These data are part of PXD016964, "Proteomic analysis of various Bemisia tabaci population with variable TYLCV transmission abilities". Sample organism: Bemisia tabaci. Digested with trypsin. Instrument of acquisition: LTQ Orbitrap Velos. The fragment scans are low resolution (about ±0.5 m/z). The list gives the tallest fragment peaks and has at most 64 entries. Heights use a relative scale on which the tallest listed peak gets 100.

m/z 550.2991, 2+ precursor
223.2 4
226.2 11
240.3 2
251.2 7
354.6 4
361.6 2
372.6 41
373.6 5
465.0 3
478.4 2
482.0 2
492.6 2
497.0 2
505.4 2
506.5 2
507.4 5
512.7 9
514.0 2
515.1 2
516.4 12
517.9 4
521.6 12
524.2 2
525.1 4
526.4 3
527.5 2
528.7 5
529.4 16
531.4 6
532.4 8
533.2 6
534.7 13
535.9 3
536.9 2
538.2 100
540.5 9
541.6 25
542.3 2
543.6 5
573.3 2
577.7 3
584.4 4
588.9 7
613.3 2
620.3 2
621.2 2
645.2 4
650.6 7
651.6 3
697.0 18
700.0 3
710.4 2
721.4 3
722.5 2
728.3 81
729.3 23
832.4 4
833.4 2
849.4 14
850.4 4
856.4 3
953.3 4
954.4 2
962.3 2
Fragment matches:
  223.2 a2
  251.2 b2
  372.6 y3
  373.6 y3 iso1
  541.6 parent-H2O++
  613.3 b5
  721.4 y6
  728.3 b6
  729.3 b6 iso1
  832.4 y7-NH3
  833.4 y7-NH3 iso1
  849.4 y7
  850.4 y7 iso1
Likeliest peptide: HIQAYDPKK (confidence 0.99)
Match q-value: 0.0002
Source protein: Glutamine synthetase (BEMITA_LOCUS6717, A0A7S5HG41)
Position in protein: 290-298
Organism: Bemisia tabaci
Neutral mass: 1098.584 Da